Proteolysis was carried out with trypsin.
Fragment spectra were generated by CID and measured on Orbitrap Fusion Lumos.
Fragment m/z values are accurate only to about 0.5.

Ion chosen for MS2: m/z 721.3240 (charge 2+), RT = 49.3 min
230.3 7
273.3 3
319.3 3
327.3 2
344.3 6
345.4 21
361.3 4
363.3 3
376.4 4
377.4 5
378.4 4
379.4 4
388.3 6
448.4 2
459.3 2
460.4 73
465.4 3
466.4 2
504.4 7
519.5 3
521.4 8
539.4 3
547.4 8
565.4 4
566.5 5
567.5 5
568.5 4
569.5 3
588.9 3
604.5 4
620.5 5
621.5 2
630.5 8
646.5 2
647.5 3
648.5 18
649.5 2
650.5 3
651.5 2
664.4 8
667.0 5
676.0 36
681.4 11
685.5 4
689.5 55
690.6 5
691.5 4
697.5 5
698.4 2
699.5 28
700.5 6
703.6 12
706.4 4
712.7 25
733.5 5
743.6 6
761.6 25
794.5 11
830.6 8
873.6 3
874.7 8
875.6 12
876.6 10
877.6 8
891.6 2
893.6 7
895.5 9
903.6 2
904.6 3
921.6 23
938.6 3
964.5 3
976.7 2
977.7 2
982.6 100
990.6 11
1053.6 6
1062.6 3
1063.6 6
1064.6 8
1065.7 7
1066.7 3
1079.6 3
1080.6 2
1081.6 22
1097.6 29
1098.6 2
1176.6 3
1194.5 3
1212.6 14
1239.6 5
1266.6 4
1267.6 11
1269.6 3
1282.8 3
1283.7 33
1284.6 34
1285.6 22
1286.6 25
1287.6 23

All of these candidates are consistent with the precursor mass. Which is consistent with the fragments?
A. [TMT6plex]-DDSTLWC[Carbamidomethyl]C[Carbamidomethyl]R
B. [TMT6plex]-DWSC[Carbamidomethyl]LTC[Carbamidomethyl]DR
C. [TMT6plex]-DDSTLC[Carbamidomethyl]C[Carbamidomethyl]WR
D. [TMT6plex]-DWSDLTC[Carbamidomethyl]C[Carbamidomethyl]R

C, that is, [TMT6plex]-DDSTLC[Carbamidomethyl]C[Carbamidomethyl]WR. Matched fragment ions of the b and y series: 12 for A, 5 for B, 16 for C and 4 for D.

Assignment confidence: secure, 99%
Explained peaks: 344.3 (y2-NH3), 345.4 (b1), 361.3 (y2), 460.4 (b2), 504.4 (y3-NH3), 519.5 (a3), 521.4 (y3), 547.4 (b3), 620.5 (a4), 630.5 (b4-H2O), 648.5 (b4), 649.5 (b4 13C), 664.4 (y4-NH3), 681.4 (y4), 712.7 (p-H2O^2), 733.5 (a5), 743.6 (b5-H2O), 761.6 (b5), 794.5 (y5), 893.6 (a6), 895.5 (y6), 903.6 (b6-H2O), 921.6 (b6), 964.5 (y7-H2O), 982.6 (y7), 1053.6 (a7), 1063.6 (b7-H2O), 1079.6 (y8-H2O), 1081.6 (b7), 1097.6 (y8), 1098.6 (y8 13C), 1267.6 (b8)